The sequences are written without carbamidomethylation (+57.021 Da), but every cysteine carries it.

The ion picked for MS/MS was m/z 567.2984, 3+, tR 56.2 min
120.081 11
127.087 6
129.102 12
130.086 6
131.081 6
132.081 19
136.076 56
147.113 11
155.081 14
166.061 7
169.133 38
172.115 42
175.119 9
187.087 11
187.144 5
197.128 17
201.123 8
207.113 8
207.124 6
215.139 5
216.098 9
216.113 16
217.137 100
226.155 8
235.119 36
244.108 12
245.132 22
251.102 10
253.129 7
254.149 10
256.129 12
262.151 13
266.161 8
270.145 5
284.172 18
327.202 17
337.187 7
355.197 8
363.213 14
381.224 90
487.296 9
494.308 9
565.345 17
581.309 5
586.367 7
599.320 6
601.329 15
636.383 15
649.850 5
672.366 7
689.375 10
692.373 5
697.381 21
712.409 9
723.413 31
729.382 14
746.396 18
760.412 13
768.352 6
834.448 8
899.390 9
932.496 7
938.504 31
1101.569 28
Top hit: MLTGPVYSQSAALPHK 99%
Modifications: none
Chemical formula: C76H122N20O22S
Share of listed intensity explained: 65%
Cleavages seen: 10 of 15
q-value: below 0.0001
Peak labels:
217.137,a2
381.224,y3
136.076,immonium Y
169.133,PV-CO internal
235.119,PH internal
938.504,y9
723.413,y7
1101.569,y10
245.132,b2
284.172,y2
565.345,y5
197.128,PV internal
636.383,y6
363.213,y3-H2O
155.081,GP internal
129.102,y1-H2O
256.129,TGP internal
147.113,y1
251.102,YS internal
254.149,GPV internal
494.308,y4
216.098,SQ internal
834.448,y8-NH3
355.197,TGPV internal
266.161,y2-H2O
127.087,GP-CO internal
130.086,y1-NH3
599.320,b6
207.124,PH-CO internal
581.309,b6-H2O
215.139,LT internal
187.144,LT-CO internal

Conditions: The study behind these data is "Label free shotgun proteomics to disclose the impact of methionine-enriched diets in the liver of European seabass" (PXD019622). The sample analysed here came from Dicentrarchus labrax. Liver protein extracted in urea/thiourea/CHAPS, 2-D cleanup, SP3 preparation, Trypsin/LysC digestion; nanoLC on 50 cm C18 EASY-Spray column coupled to Q Exactive, positive DDA top-10 HCD; TOP3 precursor-intensity label-free quantification. The proteins had been digested by trypsin. MS used: Q Exactive.